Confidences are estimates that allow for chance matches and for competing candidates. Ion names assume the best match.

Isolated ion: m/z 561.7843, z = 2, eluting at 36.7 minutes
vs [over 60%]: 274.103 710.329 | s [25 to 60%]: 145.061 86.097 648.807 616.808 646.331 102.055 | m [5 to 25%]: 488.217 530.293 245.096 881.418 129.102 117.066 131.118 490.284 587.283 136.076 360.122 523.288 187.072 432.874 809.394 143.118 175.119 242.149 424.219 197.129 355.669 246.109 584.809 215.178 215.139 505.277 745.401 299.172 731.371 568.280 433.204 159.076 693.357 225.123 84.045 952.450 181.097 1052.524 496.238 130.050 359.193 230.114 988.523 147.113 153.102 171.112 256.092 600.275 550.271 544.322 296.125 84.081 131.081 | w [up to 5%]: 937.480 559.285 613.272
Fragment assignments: 84.045 [imm Q-NH3], 84.081 [imm K-NH3], 86.097 [imm L/I], 129.102 [y1-H2O], 136.076 [imm Y], 147.113 [y1], 225.123 [b2-NH3], 242.149 [b2], 299.172 [b3], 496.238 [y10-H2O++], 530.293 [y6], 693.357 [y7], 881.418 [y9]
Likeliest peptide: LQGMYPSAAGK
Confidence: 99%
Close rivals: none in contention
Calculated mass: 1121.5539 Da; Error: +0.1 ppm; Intensity explained: 19%; Cleavages seen: 5 of 10; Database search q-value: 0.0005; Protein match: Photosystem II 12 kDa extrinsic protein (PSB, D7G9E0)
Probably co-isolated: SGEIPM(ox)DKVPYM(ox)QR/3 at m/z 561.60, with 145.061 [b2], 175.119 [y1], 274.103 [b3], 613.272 [y4], 710.329 [y5], 809.394 [y6], 1052.524 [y8]

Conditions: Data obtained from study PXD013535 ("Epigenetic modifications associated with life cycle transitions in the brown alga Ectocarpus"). Organism of origin: Ectocarpus siliculosus. Sample details: strain: Ec32; material: histones from isolated nuclei; extract: acid-extracted histones, SDS-PAGE gel band, protease digest. Enzyme used for proteolysis: trypsin. Fragment spectra were generated by HCD and measured on Q Exactive HF-X.